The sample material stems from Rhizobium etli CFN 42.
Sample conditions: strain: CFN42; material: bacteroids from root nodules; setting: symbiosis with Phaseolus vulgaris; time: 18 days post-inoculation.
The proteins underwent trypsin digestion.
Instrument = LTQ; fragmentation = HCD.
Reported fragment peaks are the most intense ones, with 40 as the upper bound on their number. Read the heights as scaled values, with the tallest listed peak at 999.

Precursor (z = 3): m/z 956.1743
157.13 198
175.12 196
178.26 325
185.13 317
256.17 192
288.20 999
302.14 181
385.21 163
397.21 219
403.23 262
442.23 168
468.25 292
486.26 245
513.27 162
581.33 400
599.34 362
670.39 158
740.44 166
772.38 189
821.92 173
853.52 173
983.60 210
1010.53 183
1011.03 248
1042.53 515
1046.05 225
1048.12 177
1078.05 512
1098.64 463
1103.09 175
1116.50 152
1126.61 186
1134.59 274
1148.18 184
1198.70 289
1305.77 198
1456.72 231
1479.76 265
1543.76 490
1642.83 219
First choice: ALAETLIAGGLDVVSGGTDNHLM(ox)LVDLR 0.99
Calculated monoisotopic mass: 2865.4906 Da; Backbone bonds with an ion: 14 of 27; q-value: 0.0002; From protein: Serine hydroxymethyltransferase (glyA, Q2KA25); Organism: Rhizobium etli; Precursor neutral mass: 2865.501 Da; Order taken from the database: A1-L2, G9-V13, G16-D19, N20-V25
Interpreted peaks: {"288.20": "y2+", "1042.53": "y20++", "1078.05": "y21++", "1543.76": "y14+", "581.33": "b6-H2O+", "599.34": "b6+", "185.13": "b2+", "468.25": "b5-H2O+", "1134.59": "y22++", "1479.76": "y14-CH4SO+", "403.23": "y3+", "1011.03": "y20-CH4SO++ iso1", "486.26": "b5+", "1456.72": "y13+", "1046.05": "y21-CH4SO++", "1642.83": "y15+", "157.13": "a2+", "175.12": "y1+", "256.17": "b3+", "772.38": "y14++", "1126.61": "y9+", "1010.53": "y20-CH4SO++", "302.14": "internal AET", "821.92": "y15++", "385.21": "b4+"}